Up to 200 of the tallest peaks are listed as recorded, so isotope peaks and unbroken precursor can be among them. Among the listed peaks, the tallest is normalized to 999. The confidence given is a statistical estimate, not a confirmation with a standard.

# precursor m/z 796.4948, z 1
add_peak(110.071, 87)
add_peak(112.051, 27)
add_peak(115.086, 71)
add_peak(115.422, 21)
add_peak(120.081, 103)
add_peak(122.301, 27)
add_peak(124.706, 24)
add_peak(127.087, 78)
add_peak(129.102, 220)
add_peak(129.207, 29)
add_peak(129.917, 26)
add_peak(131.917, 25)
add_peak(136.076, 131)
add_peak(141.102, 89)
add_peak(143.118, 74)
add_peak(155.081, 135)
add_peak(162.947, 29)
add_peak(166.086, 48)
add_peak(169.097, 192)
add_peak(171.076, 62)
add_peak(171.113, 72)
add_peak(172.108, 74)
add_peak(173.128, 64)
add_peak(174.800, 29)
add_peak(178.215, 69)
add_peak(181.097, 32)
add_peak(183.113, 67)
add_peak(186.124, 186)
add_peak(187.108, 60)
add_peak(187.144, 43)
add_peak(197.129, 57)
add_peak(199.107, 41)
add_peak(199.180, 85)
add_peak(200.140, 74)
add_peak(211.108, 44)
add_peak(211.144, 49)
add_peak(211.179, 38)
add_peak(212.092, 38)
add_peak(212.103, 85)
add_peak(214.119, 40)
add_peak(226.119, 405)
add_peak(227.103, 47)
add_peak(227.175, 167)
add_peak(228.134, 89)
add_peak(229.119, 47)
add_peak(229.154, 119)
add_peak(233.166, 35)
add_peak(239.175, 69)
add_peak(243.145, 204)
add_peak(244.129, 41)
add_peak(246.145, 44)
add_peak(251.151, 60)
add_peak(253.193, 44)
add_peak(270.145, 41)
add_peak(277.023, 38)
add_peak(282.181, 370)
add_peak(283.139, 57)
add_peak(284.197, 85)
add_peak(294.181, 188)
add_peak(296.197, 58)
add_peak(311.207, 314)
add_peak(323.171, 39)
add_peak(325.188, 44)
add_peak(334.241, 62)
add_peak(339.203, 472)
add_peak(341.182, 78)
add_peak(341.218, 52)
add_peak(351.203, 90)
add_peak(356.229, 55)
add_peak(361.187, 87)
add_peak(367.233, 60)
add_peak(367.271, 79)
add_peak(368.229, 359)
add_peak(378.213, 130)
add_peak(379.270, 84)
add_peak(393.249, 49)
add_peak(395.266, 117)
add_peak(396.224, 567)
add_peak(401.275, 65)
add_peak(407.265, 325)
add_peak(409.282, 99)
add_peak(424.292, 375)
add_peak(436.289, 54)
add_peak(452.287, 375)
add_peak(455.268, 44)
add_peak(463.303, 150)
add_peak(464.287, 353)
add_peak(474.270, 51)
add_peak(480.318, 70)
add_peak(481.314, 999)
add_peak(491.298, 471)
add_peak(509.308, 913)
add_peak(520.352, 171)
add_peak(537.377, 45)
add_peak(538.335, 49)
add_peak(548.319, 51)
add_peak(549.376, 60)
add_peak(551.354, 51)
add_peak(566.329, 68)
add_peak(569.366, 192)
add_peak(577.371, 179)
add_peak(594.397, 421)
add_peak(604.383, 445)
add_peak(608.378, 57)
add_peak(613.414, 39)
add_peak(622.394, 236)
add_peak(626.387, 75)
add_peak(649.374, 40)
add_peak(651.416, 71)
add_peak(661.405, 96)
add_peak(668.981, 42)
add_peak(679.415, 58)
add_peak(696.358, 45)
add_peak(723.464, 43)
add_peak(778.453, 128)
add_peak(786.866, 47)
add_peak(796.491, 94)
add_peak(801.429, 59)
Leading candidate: GLGPALLGV
Match confidence: near certain
Modifications: none | Molecular formula: C37H65N9O10 | Precursor error: +2.6 ppm | Share of listed intensity explained: 49% | From protein: Hydroxyacylglutathione hydrolase, mitochondrial (HAGH, Q16775) | Residues: 24-32 | Organism: Homo sapiens | Order not shown by the fragments: G1-L2
Explained peaks: a6 481.314, b6 509.308, b5 396.224, internal LGPA 339.203, b6-18 491.298, b7-18 604.383, a7 594.397, internal GPA 226.119, internal PALLG 452.287, internal PAL 282.181, a5 368.229, b7 622.394, y6 569.366, b5-18 378.213, internal PALL 395.266, b8-18 661.405, precursor 796.491, b3 228.134, internal LLG 284.197, y7 626.387, a2 143.118, a3 200.140, b2 171.113, a8 651.416, y4 401.275, b8 679.415, b4 325.188

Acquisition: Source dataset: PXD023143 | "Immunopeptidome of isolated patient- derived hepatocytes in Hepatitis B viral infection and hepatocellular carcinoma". The origin of the sample is Homo sapiens. Sample conditions: extract: HLA-I bound peptides (immunoprecipitation). Undigested sample; no protease applied. Run on Orbitrap Fusion Lumos, fragmented with HCD.